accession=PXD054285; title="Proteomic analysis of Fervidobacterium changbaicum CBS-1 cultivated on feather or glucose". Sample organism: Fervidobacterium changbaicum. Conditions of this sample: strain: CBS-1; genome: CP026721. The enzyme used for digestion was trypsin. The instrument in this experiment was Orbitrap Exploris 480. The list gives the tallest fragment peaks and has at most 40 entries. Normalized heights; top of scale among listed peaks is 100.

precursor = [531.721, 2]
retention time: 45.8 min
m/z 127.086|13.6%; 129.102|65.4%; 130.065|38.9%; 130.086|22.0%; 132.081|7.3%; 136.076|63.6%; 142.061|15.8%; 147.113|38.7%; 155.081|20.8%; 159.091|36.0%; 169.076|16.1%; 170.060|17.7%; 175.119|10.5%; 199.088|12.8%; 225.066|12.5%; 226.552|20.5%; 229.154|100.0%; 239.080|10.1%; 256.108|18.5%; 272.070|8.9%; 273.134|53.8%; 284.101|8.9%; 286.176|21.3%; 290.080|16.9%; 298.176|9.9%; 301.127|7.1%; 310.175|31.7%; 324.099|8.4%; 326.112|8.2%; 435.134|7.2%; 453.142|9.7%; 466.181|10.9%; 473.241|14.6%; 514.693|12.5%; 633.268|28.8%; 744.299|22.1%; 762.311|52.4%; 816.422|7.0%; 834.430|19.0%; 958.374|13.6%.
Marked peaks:
y1 147.113
y2 310.175
y3 473.241
y4 633.268
y5 762.311
b2 301.127
y1-H2O 129.102
y1-NH3 130.086
y5-H2O 744.299
y6-NH3 2+ 466.181
b2-NH3 284.101
a2 273.134
internal-EC[+57.0215]-H2O 272.070
internal-EC[+57.0215] 290.080
internal-C[+57.0215]Y 324.099
internal-EC[+57.0215]Y-H2O 435.134
internal-EC[+57.0215]Y 453.142
Imm-Y 136.076
Imm-W 159.091
Candidate: NWEC[+57.0215]YYK, 99%
Modified residues: carbamidomethylation on C4 | Elemental formula: C49H63N11O14S | Theoretical neutral mass: 1061.4277 Da | Share of listed intensity explained: 55% | Cleavages seen: 5 of 6 | Protein: Urocanate hydratase (hutU, A0ABX5QSJ1) | Location: 54-60 | Measured neutral mass: 1061.427 Da